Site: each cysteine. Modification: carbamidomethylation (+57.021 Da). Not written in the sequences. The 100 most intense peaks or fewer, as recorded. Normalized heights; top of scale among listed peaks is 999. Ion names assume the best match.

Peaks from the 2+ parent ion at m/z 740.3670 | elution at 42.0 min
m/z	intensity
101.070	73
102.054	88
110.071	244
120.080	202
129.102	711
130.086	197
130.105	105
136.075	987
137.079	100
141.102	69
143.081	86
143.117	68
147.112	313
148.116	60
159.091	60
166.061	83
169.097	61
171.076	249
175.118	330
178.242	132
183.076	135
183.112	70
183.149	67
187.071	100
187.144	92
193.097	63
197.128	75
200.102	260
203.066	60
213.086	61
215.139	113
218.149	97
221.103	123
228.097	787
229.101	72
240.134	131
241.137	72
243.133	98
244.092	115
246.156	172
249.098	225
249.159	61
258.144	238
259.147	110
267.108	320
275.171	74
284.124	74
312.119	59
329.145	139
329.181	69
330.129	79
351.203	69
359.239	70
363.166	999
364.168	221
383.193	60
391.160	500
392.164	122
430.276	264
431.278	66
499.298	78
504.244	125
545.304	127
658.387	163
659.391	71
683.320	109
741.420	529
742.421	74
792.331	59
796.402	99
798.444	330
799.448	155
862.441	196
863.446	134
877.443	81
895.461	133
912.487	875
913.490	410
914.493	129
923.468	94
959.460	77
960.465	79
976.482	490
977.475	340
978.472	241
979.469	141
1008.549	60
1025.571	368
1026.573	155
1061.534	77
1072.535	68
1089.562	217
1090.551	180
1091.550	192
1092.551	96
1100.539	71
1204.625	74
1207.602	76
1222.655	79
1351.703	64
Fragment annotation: 175.118 -> y(1), 246.156 -> y(2), 359.239 -> y(3), 430.276 -> y(4), 545.304 -> y(5), 658.387 -> y(6), 862.441 -> y(8), 976.482 -> y(9), 1089.562 -> y(10), 171.076 -> b(2), 228.097 -> b(3), 391.160 -> b(4), 504.244 -> b(5), 741.420 -> y(7)-64, 798.444 -> y(8)-64, 912.487 -> y(9)-64, 959.460 -> y(9)-17, 1025.571 -> y(10)-64, 1072.535 -> y(10)-17, 143.081 -> a(2), 200.102 -> a(3), 363.166 -> a(4), 136.075 -> immonium Y, 137.079 -> immonium Y 13C, 229.101 -> b(3) 13C, 364.168 -> a(4) 13C, 392.164 -> b(4) 13C, 431.278 -> y(4) 13C, 659.391 -> y(6) 13C, 742.421 -> y(7)-64 13C, 799.448 -> y(8)-64 13C, 863.446 -> y(8) 13C, 913.490 -> y(9)-64 13C, 914.493 -> y(9)-64 13C2, 960.465 -> y(9)-17 13C, 1026.573 -> y(10)-64 13C
Possible sequences:
1) [Delta:H(2)C(2)]-SGGYINGM[Oxidation]LDAIAR - 0.90
Modified residues: an acetaldehyde adduct on the N-terminus and oxidation on M8
Calculated mass: 1478.7188 Da
Cleavages seen: 11 of 13
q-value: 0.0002
Neutral mass: 1478.719 Da

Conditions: The sample was obtained from Prevotella intermedia ATCC 25611 = DSM 20706. Anaerobic culture 24 h; membrane, vesicle and culture fluid fractions; partial TFMS deglycosylation; SDS-PAGE into 12 gel segments, in-gel trypsin digestion; nanoLC-MS/MS on Orbitrap Fusion Lumos with FAIMS (-25/-45 V), HCD and targeted CID. Sample conditions: strain: ATCC 25611; medium: brain-heart infusion and tryptic soy broth with hemin, vitamin K and cysteine; time: 24 h growth. Digestion enzyme: trypsin. Instrument | Orbitrap Fusion Lumos.